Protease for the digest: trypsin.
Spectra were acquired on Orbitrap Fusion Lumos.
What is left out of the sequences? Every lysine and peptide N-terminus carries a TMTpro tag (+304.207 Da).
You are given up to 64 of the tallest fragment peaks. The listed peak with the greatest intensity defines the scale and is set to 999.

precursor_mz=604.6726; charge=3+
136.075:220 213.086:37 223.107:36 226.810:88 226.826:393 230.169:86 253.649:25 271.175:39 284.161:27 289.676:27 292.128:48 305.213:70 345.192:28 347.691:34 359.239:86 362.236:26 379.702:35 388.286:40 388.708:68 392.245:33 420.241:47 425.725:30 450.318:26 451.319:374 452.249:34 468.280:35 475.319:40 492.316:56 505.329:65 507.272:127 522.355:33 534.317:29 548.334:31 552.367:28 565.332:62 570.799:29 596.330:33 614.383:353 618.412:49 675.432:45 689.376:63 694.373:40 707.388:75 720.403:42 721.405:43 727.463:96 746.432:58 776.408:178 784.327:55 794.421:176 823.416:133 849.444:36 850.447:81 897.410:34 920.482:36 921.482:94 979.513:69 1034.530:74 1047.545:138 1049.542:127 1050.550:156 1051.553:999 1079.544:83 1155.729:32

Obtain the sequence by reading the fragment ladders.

The precursor is at m/z 604.6726, its charge is 3+, and its neutral mass is 1810.996 Da.

y series from the C-terminal end, starting value H2O + H+ (19.018):
y1 451.319: +432.301 = K(+304.21)
y2 614.383: +163.064 = Y
y3 727.463: +113.080 = L/I
Mass difference, last y ion to MH+: 1084.54 = a gap that this step does not resolve

b ions read from the N-terminal end; the starting point is a proton (1.007):
b1 420.241: +419.234 = D with the terminal +304.21
b2 507.272: +87.031 = S
b4 707.388: +200.116 = a gap that may be L/I + S, or T + V (this step gives no order)
b5 794.421: +87.033 = S

Across the two ladders, b 794.421 to the complement of y 727.463: 291.13 = a gap that may be Q + Y (this step gives no order)

Putting the steps together: DS<200.116>S<291.13>LYK. This is not a full sequence. Each L may be isoleucine.

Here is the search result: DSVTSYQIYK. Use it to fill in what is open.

Gap 200.116 -> VT (200.116)
Gap 291.13 -> YQ (291.122)
Peptide mass: 1810.996 Da (calculated).

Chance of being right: 0.99
Fragment assignments: y1+ (451.319); y2+ (614.383); imm. Y (136.075); b5-H2O+ (776.408); b5+ (794.421); b2+ (507.272); y3+ (727.463); b4+ (707.388); intact tag (305.213); b4-H2O+ (689.376); b1+ (420.241); a1+ (392.245)
Likely also present: MNGLEALR (2+, m/z 604.34): y3+ (359.239); b4+ (720.403); b5+ (849.444); b6+ (920.482)